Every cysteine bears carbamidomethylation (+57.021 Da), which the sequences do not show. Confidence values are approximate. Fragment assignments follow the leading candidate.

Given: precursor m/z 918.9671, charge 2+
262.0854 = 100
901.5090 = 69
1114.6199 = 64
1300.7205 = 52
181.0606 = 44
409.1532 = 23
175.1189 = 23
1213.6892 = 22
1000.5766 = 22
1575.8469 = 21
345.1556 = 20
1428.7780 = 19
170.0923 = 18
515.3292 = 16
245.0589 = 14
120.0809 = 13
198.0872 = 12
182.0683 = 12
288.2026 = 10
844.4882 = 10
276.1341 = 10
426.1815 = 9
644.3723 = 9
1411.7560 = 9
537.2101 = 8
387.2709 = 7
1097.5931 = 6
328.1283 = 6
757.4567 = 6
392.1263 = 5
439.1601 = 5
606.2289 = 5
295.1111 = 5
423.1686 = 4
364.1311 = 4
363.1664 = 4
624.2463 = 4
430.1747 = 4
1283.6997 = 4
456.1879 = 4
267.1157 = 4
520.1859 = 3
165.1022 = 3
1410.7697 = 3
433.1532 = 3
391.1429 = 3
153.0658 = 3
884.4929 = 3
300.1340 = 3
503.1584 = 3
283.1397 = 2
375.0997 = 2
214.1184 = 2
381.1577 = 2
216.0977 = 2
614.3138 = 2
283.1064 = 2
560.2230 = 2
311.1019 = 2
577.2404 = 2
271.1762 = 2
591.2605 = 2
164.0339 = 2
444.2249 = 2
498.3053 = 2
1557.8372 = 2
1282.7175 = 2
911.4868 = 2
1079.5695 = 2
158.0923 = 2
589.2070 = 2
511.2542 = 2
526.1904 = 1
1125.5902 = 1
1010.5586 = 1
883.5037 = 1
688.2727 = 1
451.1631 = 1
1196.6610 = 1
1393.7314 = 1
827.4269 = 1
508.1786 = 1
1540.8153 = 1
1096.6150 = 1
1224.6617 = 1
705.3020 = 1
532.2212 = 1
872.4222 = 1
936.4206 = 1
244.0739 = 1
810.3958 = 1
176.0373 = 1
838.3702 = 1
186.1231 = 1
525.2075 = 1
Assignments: 175.1189 [y1 +R], 288.2026 [y2 +I], 387.2709 [y3 +V], 515.3292 [y4 +Q], 644.3723 [y5 +E], 757.4567 [y6 +L], 844.4882 [y7 +S], 901.5090 [y8 +G], 1000.5766 [y9 +V], 1114.6199 [y10 +N], 1213.6892 [y11 +V], 1300.7205 [y12 +S], 1428.7780 [y13 +Q], 1575.8469 [y14 +F], 262.0854 [b2 +NM(ox)], 409.1532 [b3 +F], 537.2101 [b4 +Q], 624.2463 [b5 +S], 936.4206 [b8 +VNV], 158.0923 [y1-NH3], 271.1762 [y2-NH3], 498.3053 [y4-NH3], 883.5037 [y8-H2O], 1096.6150 [y10-H2O], 1097.5931 [y10-NH3], 1196.6610 [y11-NH3], 1282.7175 [y12-H2O], 1283.6997 [y12-NH3], 1410.7697 [y13-H2O], 1411.7560 [y13-NH3], 1557.8372 [y14-H2O], 198.0872 [b2-CH4SO], 244.0739 [b2-H2O], 245.0589 [b2-NH3], 345.1556 [b3-CH4SO], 391.1429 [b3-H2O], 392.1263 [b3-NH3], 520.1859 [b4-NH3], 606.2289 [b5-H2O], 705.3020 [b6-H2O], 872.4222 [b8-CH4SO], 381.1577 [a3], 186.1231 [int(VN-CO)], 214.1184 [int(VN)], 216.0977 [int(QS)], 267.1157 [int(M(ox)F-CO)], 276.1341 [int(FQ)], 295.1111 [int(M(ox)F)], 363.1664 [int(FQS)], 423.1686 [int(M(ox)FQ)], 120.0809 [Imm-F]
Best hit: NM(ox)FQSVNVGSLEQVIR
Reliability: very strong
Runners-up: none
Mods: oxidation on M2
Molecular formula: C78H129N23O26S
Calculated monoisotopic mass: 1835.9200 Da
Bond coverage: 14 of 15
Precursor neutral mass: 1835.920 Da
Residues whose order the peaks leave open: N1-M2

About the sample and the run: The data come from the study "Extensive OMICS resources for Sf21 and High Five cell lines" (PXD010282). Species listed for the study: Spodoptera frugiperda and Trichoplusia ni. Sample details: strain: Sf21; material: cells; extract: tryptic peptides, high pH reversed-phase prefractionated; method: MaxQuant Andromeda peak list, HCD FTMS. Peptides were generated by digestion with trypsin. Fragment m/z values are singly charged equivalents where a charge could be assigned, and as recorded otherwise.